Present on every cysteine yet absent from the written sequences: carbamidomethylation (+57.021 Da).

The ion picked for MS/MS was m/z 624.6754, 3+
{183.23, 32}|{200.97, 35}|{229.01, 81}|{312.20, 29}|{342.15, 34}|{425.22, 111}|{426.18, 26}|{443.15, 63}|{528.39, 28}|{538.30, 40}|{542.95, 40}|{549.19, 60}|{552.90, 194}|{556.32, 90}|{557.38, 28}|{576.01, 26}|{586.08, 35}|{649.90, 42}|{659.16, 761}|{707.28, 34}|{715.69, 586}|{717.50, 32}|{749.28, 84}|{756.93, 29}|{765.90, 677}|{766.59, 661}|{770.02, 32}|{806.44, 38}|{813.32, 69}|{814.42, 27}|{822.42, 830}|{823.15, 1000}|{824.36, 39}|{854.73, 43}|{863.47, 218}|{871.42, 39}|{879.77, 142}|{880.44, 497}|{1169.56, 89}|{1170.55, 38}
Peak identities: {"707.28": "y6", "552.90": "y10²⁺", "659.16": "y12²⁺ +PD", "715.69": "y13²⁺ +L", "765.90": "y14²⁺ +T", "822.42": "y15²⁺ +I", "880.44": "y16²⁺ +D", "229.01": "b2 +ID", "342.15": "b3 +I", "443.15": "b4 +T", "556.32": "b5 +L", "770.02": "b15²⁺", "863.47": "b16²⁺ +W", "649.90": "y12-H2O²⁺", "756.93": "y14-H2O²⁺", "813.32": "y15-H2O²⁺", "425.22": "b4-H2O", "538.30": "b5-H2O", "717.50": "b14-H2O²⁺", "200.97": "a2", "426.18": "b4-H2O M+1", "557.38": "b5 M+1"}
Sequences that fit:
1) IDITLPDGKVIKGTSWE [99%]
Theoretical neutral mass: 1871.0040 Da | Share of listed intensity explained: 65% | Bond coverage: 9 of 16 | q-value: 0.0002 | Protein match: Threonine--tRNA ligase, cytoplasmic (ths1, P87144)

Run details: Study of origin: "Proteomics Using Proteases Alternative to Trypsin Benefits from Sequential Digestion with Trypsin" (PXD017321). Derived from Schizosaccharomyces pombe OY26. Recorded for this sample: strain: oy26; material: whole cell lysate; extract: in-gel digest with GluC. Digestion of the proteins employed Glu-C. Fragmentation by CID; spectra measured on LTQ Orbitrap Elite. Fragment m/z values are accurate only to about 0.5.